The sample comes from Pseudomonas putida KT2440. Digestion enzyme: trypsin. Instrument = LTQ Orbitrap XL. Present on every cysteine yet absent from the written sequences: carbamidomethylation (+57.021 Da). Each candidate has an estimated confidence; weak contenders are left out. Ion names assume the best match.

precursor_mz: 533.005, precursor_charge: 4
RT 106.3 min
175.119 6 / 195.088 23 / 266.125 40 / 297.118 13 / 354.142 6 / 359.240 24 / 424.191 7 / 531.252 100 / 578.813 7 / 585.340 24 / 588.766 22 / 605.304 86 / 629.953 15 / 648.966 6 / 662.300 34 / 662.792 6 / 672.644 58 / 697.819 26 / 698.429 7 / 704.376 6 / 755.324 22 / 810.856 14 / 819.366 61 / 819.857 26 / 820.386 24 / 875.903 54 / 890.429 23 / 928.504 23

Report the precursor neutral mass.
Applying (m/z − 1.00728) × 4 yields 2127.991 Da.

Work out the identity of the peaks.
175.119 (y1) | 359.240 (y3) | 531.252 (y9++) | 588.766 (y10++) | 662.300 (y11++) | 697.819 (y12++) | 819.366 (y14++) | 875.903 (y15++) | 629.953 (y16+++) | 648.966 (y17+++) | 672.644 (y18+++) | 810.856 (y14-NH3++) | 819.857 (b15-NH3++) | 195.088 (GH internal) | 266.125 (AGH internal)

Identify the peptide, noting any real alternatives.
LAGHIQDAFDNRDSDDLAR (0.99)